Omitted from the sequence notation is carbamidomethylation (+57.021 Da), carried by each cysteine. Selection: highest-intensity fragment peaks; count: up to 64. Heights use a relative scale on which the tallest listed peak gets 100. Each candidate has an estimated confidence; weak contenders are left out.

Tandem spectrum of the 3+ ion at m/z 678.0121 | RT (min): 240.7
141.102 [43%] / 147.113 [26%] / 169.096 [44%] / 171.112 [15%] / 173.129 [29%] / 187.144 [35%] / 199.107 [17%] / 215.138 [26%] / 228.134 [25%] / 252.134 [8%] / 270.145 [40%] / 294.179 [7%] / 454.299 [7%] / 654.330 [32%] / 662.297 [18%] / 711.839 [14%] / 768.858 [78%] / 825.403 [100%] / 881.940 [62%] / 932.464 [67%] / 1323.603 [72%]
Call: APTLLNVSYDVMRDFYK
Conf.: 90%
Also possible: none in contention
Formula: C93H142N22O27S
Monoisotopic mass: 2031.0135 Da
Precursor mass error: +0.5 ppm
Intensity explained: 94%
Backbone bonds with an ion: 8 of 16
Measured neutral mass: 2031.014 Da
Peptide ends: one end was not made by the enzyme
Residues the ladder does not order: S8-Y16
Assigned peaks:
m/z 141.102: a2
m/z 147.113: y1
m/z 169.096: b2
m/z 171.112: internal PT-28
m/z 187.144: internal TL-28
m/z 199.107: internal PT
m/z 215.138: internal TL
m/z 228.134: internal LN
m/z 252.134: b3-18
m/z 270.145: b3
m/z 654.330: y16^3+
m/z 662.297: y10^2+
m/z 711.839: y11^2+
m/z 768.858: y12^2+
m/z 825.403: y13^2+
m/z 881.940: y14^2+
m/z 932.464: y15^2+
m/z 1323.603: y10

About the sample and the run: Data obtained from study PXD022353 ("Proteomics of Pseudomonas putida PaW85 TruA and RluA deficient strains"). Sampled organism(s): Pseudomonas putida KT2440. The sample: strain: PaW85 (KT2440 isogenic); material: whole cells; genotype: wild type; medium: M9 glucose + casamino acids; time: mid-log phase. Proteins were proteolysed with trypsin. What were the spectra measured on? LTQ Orbitrap XL.